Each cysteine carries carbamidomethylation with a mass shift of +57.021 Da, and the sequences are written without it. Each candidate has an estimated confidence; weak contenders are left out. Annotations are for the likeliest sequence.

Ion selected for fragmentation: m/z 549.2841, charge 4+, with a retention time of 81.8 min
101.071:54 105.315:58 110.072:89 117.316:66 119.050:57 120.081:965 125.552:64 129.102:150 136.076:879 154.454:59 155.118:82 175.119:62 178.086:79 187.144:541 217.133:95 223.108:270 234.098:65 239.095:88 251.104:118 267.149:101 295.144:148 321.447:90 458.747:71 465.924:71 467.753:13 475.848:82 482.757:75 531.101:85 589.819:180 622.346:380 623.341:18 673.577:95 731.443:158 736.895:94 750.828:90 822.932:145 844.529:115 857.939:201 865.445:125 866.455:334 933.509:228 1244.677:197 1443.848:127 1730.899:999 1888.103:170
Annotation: 175.119 -> y1 | 731.443 -> y6 | 844.529 -> y7 | 622.346 -> y10 2+ | 865.445 -> y15 2+ | 251.104 -> b2 | 223.108 -> a2 | 110.072 -> H immonium | 120.081 -> F immonium | 136.076 -> Y immonium
Match: YSTLSGDNLFDHLSDIIKR (prob. 0.90)
Modified residues: none; Matched intensity: 38%; Bonds covered: 6 of 18; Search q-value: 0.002; Source protein: GH13165p (Rsph4a, Q9W1D3); Location: 94-112; Protein's organism: Drosophila melanogaster; Precursor neutral mass: 2193.107 Da; Order taken from the database: Y1-S2, T3-L4, S5-L9, F10-H12, S14-K18

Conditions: Organism: Drosophila melanogaster. Experimental condition: strain: w1118; material: sperm from seminal vesicles; time: 7 days old; medium: cornmeal medium. Proteolysis was carried out with trypsin. The measurements were made on Q Exactive.